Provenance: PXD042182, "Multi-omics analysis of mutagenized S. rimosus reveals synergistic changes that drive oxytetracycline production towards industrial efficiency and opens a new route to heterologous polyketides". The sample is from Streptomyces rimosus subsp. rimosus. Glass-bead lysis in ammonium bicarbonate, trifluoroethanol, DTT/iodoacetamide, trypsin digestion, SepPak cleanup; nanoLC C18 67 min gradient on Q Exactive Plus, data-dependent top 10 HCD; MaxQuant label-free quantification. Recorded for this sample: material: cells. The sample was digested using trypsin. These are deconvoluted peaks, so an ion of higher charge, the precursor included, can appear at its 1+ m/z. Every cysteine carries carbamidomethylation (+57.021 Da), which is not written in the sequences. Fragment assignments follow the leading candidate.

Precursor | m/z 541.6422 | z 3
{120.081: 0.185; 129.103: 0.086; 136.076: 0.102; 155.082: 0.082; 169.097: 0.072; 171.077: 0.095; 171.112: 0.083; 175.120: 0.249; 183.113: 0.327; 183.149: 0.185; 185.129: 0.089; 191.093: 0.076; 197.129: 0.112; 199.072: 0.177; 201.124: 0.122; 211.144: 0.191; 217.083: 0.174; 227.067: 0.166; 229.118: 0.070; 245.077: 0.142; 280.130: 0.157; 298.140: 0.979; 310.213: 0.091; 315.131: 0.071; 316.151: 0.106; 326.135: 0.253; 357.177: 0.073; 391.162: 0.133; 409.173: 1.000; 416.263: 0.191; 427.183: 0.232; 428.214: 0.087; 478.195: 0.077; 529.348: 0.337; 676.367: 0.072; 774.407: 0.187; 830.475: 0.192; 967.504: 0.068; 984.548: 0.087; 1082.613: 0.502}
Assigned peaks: 175.120 = y1, 416.263 = y4, 529.348 = y5, 830.475 = y8, 211.144 = b2, 310.213 = b3, 676.367 = b7-18, 183.149 = a2
Proposed sequence: PLVPADTVDSVIAAVR
How sure: high
Mods: none | Theoretical neutral mass: 1621.9039 Da | Mass error: +0.5 ppm | Protein: 2-C-methyl-D-erythritol 4-phosphate cytidylyltransferase (ispD, A0ABY3Z1L4) | Protein positions: 127-142 | Measured neutral mass: 1621.905 Da | Order taken from the database: P1-L2, P4-V8, D9-V11, A13-V15